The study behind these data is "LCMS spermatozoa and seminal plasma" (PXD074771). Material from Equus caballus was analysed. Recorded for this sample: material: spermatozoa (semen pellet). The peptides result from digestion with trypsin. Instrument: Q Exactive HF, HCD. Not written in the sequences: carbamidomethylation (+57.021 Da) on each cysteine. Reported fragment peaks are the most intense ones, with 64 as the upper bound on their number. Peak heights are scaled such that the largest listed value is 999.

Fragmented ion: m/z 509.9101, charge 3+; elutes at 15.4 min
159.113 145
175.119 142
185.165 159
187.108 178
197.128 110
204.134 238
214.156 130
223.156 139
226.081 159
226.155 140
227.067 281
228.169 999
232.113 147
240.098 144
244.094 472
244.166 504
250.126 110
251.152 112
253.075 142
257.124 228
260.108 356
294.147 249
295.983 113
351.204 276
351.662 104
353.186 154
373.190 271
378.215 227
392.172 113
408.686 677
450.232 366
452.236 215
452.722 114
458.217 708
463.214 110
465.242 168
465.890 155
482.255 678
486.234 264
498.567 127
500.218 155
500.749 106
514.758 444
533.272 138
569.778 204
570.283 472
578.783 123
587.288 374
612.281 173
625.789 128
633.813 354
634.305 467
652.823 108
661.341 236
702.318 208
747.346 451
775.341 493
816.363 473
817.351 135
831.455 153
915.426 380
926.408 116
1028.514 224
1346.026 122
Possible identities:
* DQQQIVNDHSSTR (0.99)
Modifications: none | Error: +0.7 ppm | Matched intensity: 44% | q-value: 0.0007 | Measured neutral mass: 1526.708 Da | Order not fixed by the main ion series: D1-Q2, S10-T12
Assignments: y1 175.119 | b2-18 226.081 | b2-17 227.067 | b2 244.094 | int(QQ) 257.124 | y5^2 294.147 | y6^2 351.662 | y7^2 408.686 | y4 450.232 | y8^2 458.217 | b4 500.218 | y9^2 514.758 | y10-18^2 569.778 | y10-17^2 570.283 | y10^2 578.783 | y5 587.288 | y11-18^2 633.813 | y11-17^2 634.305 | y6 702.318 | y7 816.363 | y8 915.426 | y9 1028.514